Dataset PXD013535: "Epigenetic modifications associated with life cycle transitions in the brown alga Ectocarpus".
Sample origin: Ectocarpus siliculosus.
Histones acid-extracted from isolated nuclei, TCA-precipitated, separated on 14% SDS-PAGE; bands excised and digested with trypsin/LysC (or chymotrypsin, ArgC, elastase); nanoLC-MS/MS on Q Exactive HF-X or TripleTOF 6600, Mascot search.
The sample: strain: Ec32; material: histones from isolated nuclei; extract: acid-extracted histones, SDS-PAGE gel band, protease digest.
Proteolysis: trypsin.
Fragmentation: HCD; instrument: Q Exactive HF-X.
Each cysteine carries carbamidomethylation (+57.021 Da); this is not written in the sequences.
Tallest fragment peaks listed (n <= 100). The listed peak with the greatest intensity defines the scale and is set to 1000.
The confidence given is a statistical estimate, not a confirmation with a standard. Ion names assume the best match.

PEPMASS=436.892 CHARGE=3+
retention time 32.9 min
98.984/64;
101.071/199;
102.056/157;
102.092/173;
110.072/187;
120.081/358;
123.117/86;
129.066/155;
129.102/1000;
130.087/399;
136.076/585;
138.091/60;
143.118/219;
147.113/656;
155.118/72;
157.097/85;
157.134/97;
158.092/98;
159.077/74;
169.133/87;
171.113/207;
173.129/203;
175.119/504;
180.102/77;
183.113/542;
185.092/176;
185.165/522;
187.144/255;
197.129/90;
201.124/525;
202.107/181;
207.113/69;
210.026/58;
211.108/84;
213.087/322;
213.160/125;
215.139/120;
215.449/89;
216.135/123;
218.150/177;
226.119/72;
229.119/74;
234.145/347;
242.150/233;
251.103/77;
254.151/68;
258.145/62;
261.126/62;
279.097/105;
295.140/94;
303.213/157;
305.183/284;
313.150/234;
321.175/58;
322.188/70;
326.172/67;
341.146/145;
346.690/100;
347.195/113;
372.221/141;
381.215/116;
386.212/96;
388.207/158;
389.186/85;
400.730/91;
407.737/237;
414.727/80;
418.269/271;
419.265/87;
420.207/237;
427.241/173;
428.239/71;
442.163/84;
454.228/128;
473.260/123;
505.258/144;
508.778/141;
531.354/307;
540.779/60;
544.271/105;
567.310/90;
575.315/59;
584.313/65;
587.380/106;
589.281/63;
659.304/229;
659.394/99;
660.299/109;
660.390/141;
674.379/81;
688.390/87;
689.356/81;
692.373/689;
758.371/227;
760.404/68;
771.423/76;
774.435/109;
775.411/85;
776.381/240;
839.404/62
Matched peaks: 175.119 is y1 +R; 303.213 is y2 +K; 692.373 is y5 +PYE; 346.690 is y5^2; 839.404 is y6 +M[Oxidation]; 420.207 is y6^2; 505.258 is y8^2 +GL; 540.779 is y9^2 +A; 229.119 is b2 +EV; 158.092 is y1-NH3; 775.411 is y6-CH4SO; 388.207 is y6-CH4SO^2; 473.260 is y8-CH4SO^2; 508.778 is y9-CH4SO^2; 211.108 is b2-H2O; 102.056 is a1; 201.124 is a2; 136.076 is immonium Y
Candidate: EVAGLM[Oxidation]PYEKR - 0.99
Mods: oxidation on M6
Calculated mass: 1307.6544 Da
Intensity explained: 23%
Backbone bonds with an ion: 6 of 10
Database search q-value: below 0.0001
Species: Ectocarpus siliculosus
Observed mass: 1307.654 Da
Order taken from the database: E1-V2, G4-L5, P7-E9